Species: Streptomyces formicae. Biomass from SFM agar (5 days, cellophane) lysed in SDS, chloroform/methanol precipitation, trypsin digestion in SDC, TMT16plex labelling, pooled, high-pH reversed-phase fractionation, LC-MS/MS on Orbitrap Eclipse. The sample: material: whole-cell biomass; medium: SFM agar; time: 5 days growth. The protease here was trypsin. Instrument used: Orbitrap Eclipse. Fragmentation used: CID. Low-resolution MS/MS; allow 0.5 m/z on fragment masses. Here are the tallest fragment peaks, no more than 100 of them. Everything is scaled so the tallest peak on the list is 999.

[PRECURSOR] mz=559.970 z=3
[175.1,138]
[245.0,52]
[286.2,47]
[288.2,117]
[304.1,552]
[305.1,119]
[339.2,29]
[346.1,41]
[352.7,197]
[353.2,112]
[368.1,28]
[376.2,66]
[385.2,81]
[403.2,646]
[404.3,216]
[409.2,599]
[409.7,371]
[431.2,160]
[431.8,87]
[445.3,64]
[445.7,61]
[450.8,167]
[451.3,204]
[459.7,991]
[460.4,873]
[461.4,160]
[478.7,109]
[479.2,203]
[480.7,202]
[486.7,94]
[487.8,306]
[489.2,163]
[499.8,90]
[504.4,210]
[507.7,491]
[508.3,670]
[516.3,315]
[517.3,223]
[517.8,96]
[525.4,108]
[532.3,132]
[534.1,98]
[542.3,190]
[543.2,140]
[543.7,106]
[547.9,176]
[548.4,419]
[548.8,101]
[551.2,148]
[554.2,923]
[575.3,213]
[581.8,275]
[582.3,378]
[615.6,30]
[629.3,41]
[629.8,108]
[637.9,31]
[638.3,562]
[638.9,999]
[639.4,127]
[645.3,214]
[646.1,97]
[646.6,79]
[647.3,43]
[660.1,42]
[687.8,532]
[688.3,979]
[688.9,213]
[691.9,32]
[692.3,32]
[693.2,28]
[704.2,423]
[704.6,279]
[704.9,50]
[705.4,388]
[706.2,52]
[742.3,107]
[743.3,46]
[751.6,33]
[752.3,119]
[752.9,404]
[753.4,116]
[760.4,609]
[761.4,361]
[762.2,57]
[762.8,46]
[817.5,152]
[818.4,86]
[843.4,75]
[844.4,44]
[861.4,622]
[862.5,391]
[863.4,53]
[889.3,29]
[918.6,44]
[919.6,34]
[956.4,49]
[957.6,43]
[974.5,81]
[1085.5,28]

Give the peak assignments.
175.1 -> y1, 304.1 -> y2, 376.2 -> b1, 385.2 -> y3-H2O, 403.2 -> y3, 404.3 -> y3 iso1, 409.2 -> b6 2+, 431.2 -> y7 2+, 450.8 -> b7-H2O 2+, 459.7 -> b7 2+, 487.8 -> y8 2+, 504.4 -> b3, 508.3 -> b8-H2O 2+, 516.3 -> y4, 554.2 -> parent-H2O 3+, 575.3 -> b4, 581.8 -> b9 2+, 629.3 -> b10-H2O 2+, 638.3 -> b10 2+, 645.3 -> y5, 646.1 -> y5 iso1, 688.3 -> b11 2+, 704.2 -> b5, 742.3 -> y6-H2O, 743.3 -> y6-H2O iso1, 752.9 -> b12 2+, 760.4 -> y6, 761.4 -> y6 iso1, 817.5 -> b6, 818.4 -> b6 iso1, 843.4 -> y7-H2O, 861.4 -> y7, 862.5 -> y7 iso1, 918.6 -> b7, 974.5 -> y8, 1085.5 -> y9-H2O

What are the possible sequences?
(+304.21)-AAGAELTDELVER
Confidence in the match: 0.99